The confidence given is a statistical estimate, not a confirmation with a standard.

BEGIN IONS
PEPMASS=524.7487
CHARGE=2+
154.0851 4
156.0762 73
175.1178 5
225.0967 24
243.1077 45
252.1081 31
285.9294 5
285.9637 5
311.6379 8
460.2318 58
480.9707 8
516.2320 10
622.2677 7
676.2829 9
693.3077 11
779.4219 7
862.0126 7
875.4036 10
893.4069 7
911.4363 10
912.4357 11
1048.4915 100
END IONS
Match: HNNQQALSH (almost certain)
Mods: none
Monoisotopic mass: 1047.4846 Da
Share of listed intensity explained: 77%
Cleavages seen: 6 of 8
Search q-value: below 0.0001
Protein match: E3 ubiquitin-protein ligase RING2 (RNF2, Q99496)
Residues: 134-142
Specificity: one end was not made by the enzyme
What each peak is:
| m/z | ion |
|---|---|
| 156.0762 | y1 |
| 225.0967 | y2-H2O |
| 243.1077 | y2 |
| 252.1081 | b2 |
| 311.6379 | b5++ |
| 516.2320 | p-NH3++ |
| 622.2677 | b5 |
| 676.2829 | b6-NH3 |
| 693.3077 | b6 |
| 875.4036 | b8-H2O |
| 911.4363 | y8 |
| 912.4357 | y8 isotope |
| 1048.4915 | p |

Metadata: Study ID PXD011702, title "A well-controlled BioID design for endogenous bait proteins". This sample is of Homo sapiens origin. Conditions of this sample: strain: HCT116; material: cells; treatment: doxorubicin and biotin; dose: doxorubicin 1 µM; biotin 50 µM; time: 24 h; medium: McCoy's 5A with dialyzed FBS; extract: streptavidin enrichment of biotinylated proteins. Cleavage enzyme: trypsin. Which instrument? Q Exactive. The software merged each recognised isotope cluster into one peak at charge 1.